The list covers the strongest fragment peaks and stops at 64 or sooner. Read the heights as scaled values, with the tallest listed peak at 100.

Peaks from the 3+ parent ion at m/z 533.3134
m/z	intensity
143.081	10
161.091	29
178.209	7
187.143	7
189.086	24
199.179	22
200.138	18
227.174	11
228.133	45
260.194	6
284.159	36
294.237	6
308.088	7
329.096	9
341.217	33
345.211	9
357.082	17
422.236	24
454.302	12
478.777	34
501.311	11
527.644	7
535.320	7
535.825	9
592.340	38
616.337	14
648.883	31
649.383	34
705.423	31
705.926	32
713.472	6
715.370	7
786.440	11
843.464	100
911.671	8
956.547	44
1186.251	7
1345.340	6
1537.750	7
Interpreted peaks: 345.211 [y(3)], 501.311 [y(4)], 616.337 [y(5)], 786.440 [y(7)], 843.464 [y(8)], 422.236 [y(8)^2], 956.547 [y(9)], 478.777 [y(9)^2], 535.320 [y(10)^2], 592.340 [y(11)^2], 648.883 [y(12)^2], 705.423 [y(13)^2], 189.086 [b(2)], 284.159 [b(3)-18], 161.091 [a(2)], 199.179 [int LL-28], 200.138 [int LN-28], 227.174 [int LL], 228.133 [int LN], 341.217 [int LLN], 454.302 [int LLNI], 535.825 [y(10)^2 13C], 649.383 [y(12)^2 13C], 705.926 [y(13)^2 13C]
Rank 1: STLLNIIGGLDRPTK, 99%
Matched intensity: 85%
Protein match: ABC transporter related protein (MSMEI_2465, I7FJL6)
Location: 64-78

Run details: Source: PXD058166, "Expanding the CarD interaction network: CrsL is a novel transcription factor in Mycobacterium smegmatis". Taxonomy: Mycolicibacterium smegmatis. Conditions of this sample: material: cells; genotype: CarD-FLAG; treatment: anhydrotetracycline induction; dose: 1 ng/mL anhydrotetracycline; time: stationary phase (24 h); medium: Middlebrook 7H9 with 0.2% glycerol and 0.05% Tween 80; extract: anti-FLAG immunoprecipitation eluate. The digestion used trypsin. Spectra were acquired by HCD fragmentation; the instrument was Orbitrap Fusion Lumos.